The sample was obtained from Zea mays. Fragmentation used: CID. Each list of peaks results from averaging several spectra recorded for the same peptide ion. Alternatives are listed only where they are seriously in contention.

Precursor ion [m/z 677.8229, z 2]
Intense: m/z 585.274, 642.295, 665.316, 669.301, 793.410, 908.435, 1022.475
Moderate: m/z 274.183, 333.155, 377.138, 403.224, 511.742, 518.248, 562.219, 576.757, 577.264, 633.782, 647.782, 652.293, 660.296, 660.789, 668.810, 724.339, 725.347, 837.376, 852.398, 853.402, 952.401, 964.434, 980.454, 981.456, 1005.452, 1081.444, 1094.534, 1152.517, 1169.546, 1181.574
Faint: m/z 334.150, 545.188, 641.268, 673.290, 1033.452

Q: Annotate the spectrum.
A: 665.316 y5 | 585.274 y9^2 | 1022.475 y8 | 908.435 y7 | 793.410 y6 | 669.301 precursor-NH3^2 | 642.295 y10^2 | 518.248 y4 | 403.224 y3 | 274.183 y2 | 1169.546 y9 | 511.742 y8^2 | 668.810 precursor-H2O^2 | 1005.452 y8-NH3 | 952.401 b8 | 633.782 y10-NH3^2 | 562.219 b5 | 1081.444 b9 | 837.376 b7 | 577.264 y9-NH3^2+i | 576.757 y9-NH3^2 | 1152.517 y9-NH3 | 333.155 b3 | 377.138 internal-FND | 545.188 b5-NH3 | 673.290 b6-NH3

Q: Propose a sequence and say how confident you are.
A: ANFNDKFDEVR, probability 99%

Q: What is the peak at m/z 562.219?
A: m/z 562.219 is assigned as b5, that is, the first 5 residues (ANFND), charge 1+.

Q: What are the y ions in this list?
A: y2, y3, y4, y5, y6, y7, y8, y9 and y10.

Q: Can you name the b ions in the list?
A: b3, b5, b7, b8 and b9.